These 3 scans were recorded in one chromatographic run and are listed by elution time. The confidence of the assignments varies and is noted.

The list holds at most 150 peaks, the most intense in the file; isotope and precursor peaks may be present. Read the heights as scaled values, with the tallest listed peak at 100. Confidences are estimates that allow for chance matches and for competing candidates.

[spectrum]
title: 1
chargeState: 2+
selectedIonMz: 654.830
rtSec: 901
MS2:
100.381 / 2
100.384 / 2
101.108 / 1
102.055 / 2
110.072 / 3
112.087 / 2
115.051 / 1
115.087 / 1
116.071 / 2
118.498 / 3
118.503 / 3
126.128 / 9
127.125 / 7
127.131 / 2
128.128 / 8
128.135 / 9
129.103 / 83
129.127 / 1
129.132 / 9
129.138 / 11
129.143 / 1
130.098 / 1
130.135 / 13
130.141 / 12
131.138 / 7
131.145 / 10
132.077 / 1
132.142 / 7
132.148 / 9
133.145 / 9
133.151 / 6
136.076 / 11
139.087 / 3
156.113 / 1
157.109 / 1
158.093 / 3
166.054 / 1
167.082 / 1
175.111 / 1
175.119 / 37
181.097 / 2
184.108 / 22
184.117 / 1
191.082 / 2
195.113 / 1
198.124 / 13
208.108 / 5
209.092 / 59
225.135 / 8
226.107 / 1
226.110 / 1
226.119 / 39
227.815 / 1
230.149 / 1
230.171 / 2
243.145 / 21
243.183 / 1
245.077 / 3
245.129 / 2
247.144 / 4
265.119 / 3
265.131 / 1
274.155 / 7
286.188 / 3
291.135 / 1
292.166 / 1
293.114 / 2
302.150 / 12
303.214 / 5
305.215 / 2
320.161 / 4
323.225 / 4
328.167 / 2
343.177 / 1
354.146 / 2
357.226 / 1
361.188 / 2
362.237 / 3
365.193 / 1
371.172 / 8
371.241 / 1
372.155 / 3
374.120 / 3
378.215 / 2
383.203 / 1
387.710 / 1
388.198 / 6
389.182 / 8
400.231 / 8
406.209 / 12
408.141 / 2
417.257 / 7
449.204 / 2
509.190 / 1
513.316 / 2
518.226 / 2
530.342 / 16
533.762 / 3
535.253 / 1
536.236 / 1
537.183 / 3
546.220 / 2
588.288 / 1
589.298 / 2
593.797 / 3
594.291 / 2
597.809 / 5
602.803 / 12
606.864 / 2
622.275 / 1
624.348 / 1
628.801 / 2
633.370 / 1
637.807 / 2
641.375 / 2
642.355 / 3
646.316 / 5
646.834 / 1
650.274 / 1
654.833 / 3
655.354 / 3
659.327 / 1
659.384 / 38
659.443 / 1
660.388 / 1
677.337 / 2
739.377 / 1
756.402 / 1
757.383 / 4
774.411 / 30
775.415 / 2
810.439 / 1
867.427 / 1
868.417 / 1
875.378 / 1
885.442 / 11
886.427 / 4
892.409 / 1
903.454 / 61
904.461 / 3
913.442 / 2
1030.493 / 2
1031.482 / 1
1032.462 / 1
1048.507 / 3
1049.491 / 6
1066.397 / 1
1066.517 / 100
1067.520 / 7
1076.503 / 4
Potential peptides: not identified

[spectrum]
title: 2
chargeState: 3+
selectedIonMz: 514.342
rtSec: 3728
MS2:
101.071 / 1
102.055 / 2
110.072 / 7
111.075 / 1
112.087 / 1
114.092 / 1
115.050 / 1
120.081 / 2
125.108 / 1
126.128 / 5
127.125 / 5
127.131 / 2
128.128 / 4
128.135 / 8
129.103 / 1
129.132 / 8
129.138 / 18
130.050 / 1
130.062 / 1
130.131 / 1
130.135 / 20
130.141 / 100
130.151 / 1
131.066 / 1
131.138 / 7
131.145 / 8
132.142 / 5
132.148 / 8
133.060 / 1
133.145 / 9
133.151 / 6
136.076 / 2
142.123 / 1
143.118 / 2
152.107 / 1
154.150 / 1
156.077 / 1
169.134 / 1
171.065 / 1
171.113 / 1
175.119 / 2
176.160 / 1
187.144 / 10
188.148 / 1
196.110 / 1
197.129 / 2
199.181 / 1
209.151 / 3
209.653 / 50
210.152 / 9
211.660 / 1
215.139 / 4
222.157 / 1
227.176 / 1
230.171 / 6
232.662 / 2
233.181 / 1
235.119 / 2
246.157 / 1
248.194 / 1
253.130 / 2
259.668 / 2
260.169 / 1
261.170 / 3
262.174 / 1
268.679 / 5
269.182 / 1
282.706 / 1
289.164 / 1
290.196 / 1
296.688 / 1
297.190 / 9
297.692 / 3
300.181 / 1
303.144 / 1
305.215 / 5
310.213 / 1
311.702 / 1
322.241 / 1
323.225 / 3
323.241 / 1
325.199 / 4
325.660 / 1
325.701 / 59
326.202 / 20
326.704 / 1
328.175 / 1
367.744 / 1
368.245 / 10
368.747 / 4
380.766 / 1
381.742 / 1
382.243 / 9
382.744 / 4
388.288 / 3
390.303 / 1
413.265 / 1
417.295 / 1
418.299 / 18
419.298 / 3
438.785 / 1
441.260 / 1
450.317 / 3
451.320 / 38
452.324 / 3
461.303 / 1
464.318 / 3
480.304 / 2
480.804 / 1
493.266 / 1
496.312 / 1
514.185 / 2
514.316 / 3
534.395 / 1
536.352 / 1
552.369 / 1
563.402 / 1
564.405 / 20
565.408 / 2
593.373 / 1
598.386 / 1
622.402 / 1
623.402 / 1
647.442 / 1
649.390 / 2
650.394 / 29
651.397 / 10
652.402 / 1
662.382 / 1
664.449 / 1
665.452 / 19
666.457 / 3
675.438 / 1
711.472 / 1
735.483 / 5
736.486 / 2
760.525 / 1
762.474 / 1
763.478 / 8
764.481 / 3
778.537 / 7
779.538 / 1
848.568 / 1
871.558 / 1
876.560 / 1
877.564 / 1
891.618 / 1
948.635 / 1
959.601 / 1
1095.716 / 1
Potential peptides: unassigned

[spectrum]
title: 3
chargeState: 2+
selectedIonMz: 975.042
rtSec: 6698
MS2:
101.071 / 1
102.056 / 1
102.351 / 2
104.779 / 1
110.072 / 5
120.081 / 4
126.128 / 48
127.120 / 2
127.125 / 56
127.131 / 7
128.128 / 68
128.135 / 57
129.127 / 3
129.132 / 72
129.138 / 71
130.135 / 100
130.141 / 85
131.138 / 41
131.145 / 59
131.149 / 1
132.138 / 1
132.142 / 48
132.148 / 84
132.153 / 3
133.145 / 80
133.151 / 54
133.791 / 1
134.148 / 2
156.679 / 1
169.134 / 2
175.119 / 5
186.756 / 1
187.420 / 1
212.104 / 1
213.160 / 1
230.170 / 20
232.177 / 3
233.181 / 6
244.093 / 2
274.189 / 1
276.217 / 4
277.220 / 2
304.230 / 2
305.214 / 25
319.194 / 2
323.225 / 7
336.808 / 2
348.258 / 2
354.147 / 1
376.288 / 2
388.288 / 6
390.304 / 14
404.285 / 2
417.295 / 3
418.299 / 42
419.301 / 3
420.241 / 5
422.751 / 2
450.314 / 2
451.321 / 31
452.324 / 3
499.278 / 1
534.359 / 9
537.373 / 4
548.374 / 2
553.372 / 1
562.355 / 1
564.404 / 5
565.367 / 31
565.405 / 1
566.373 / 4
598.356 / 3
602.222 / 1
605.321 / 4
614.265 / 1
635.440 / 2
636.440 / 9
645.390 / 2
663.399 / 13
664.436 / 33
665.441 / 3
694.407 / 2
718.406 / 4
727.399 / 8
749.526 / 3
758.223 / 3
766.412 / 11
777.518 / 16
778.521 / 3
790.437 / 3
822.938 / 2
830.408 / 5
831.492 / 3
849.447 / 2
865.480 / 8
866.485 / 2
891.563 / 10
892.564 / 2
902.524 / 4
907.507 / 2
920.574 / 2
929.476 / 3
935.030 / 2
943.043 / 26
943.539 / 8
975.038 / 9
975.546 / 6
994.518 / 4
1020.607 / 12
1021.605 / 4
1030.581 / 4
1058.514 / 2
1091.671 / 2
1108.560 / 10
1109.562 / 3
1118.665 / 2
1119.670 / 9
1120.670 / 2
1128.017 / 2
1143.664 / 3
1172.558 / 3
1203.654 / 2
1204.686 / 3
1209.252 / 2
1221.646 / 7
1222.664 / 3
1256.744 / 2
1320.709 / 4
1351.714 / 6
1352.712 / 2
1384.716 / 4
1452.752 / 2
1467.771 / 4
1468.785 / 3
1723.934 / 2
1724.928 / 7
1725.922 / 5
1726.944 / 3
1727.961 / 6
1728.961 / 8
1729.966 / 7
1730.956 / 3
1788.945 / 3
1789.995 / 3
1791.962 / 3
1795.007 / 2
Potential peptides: no confident match

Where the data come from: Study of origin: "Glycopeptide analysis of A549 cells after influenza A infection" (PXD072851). Sample details: organism: Homo sapiens; influenza A virus; strain: A549; material: cells; fraction: F13. The sample was digested using trypsin. Acquired with HCD fragmentation.